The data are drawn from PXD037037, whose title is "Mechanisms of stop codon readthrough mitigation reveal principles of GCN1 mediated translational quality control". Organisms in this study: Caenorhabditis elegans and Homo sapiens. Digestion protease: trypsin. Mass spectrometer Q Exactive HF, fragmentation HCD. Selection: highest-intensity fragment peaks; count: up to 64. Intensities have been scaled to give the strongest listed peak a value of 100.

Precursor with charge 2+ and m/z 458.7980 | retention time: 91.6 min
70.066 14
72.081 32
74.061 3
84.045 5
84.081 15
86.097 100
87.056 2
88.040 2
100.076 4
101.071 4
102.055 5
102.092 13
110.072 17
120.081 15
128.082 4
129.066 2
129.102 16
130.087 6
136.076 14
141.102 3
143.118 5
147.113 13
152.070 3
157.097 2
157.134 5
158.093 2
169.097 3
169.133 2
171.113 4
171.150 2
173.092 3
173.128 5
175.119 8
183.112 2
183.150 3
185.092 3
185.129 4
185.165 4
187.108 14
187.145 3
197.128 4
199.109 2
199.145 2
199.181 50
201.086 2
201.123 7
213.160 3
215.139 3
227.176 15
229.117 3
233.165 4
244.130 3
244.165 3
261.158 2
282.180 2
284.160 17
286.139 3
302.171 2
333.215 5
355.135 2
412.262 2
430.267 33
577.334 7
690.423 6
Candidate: LILFPK(cm)K
Probability correct: 0.75
Could also be: nothing close
Peak assignments:
ion	m/z
y1	147.113
y2	333.215
y3	430.267
y4	577.334
y5	690.423
b2	227.176
y1-H2O	129.102
y1-NH3	130.087
a2	199.181
internal LF-CO	233.165
internal LF	261.158
internal PK(cm)	284.160
immonium P	70.066
immonium K-NH3	84.081
immonium L/I	86.097
immonium F	120.081